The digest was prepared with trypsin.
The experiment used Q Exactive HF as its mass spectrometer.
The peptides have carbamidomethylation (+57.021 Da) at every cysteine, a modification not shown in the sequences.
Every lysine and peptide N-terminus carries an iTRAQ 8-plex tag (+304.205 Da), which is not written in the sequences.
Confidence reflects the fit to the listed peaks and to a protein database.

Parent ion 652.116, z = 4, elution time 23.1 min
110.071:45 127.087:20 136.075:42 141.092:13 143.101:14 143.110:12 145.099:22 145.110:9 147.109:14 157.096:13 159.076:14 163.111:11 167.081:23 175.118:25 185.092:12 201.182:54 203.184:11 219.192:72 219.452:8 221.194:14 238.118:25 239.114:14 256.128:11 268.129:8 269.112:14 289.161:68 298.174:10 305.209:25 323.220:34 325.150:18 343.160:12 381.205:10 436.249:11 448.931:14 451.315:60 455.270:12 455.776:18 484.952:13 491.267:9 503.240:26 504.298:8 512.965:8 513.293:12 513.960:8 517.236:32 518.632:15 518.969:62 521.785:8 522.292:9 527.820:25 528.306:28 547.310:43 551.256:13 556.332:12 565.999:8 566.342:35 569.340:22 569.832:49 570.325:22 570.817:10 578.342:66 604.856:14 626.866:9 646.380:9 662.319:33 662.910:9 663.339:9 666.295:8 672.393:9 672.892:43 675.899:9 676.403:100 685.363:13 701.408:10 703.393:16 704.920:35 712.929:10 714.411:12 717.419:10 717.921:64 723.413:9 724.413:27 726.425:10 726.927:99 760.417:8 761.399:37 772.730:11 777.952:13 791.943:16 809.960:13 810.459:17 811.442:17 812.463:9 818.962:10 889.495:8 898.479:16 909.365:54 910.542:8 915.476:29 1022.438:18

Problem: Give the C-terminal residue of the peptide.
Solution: Lysine, K.

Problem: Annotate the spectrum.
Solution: 676.40 = b7 2+ | 726.93 = b8 2+ | 578.34 = b5 2+ | 717.92 = b8-H2O 2+ | 451.32 = y1 | 569.83 = b5-NH3 2+ | 566.34 = y2 | 724.41 = y4 | 305.21 = cleaved tag | 527.82 = b4 2+ | 238.12 = int. PSA-H2O | 569.34 = b5-H2O 2+ | 810.46 = b10-NH3 2+ | 811.44 = y5 | 898.48 = y6 | 809.96 = b10-H2O 2+ | 343.16 = int. PSAS | 256.13 = int. PSA | 818.96 = b10 2+ | 298.17 = int. TPV | 626.87 = b6 2+ | 889.50 = b12-NH3 2+

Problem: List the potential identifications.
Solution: KSTETPVTPSASSASDK
Conf.: very high, 99%
Alternatives: none close

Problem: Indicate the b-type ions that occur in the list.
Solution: b4, b5, b6, b7, b8 and b10.

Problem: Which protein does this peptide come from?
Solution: Uncharacterized protein (C7M84_016820, A0A423U9E9), residues 343 to 359.